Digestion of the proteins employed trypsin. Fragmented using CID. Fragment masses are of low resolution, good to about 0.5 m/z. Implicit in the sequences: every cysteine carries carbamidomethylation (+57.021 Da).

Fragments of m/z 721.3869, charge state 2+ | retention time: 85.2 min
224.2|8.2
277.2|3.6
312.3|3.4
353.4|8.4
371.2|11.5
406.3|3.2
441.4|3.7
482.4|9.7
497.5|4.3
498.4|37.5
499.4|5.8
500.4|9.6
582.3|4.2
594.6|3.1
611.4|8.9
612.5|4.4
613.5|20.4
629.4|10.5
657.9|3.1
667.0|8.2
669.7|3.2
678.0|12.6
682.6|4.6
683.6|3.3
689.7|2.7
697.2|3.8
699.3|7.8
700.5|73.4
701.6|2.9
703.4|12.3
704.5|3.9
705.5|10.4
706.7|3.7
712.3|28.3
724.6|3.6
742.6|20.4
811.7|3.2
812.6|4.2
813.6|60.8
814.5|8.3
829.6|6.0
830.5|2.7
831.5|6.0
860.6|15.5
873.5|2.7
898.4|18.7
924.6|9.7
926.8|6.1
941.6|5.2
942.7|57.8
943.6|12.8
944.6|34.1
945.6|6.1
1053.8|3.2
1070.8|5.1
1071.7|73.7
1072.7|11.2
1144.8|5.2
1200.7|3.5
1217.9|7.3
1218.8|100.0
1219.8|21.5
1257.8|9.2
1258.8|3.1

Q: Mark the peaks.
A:
mz,ion
1218.8,y10
1071.7,y9
700.5,y6
813.6,y7
942.7,y8
498.4,y4
944.6,b8
712.3,p-H2O²⁺
1219.8,y10+i
742.6,b6
613.5,y5
943.6,y8+i
678.0,y11²⁺
371.2,b3
1072.7,y9+i
629.4,b5
482.4,b4-H2O
924.6,y8-H2O
500.4,b4
1257.8,b11
611.4,b5-H2O
353.4,b3-H2O
814.5,y7+i
224.2,b2
945.6,b8+i
829.6,b7
499.4,y4+i
1144.8,b10
682.6,y6-H2O
812.6,b7-NH3
724.6,b6-H2O
1200.7,y10-H2O
1053.8,y9-H2O
811.7,b7-H2O
1258.8,b11+i
701.6,y6+i
830.5,b7+i

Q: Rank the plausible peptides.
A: {"SK(+8)FEELSDSLIR(+10)": "almost certain"}

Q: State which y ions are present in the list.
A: y4, y5, y6, y7, y8, y9, y10 and y11.

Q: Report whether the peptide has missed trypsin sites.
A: Count: 0.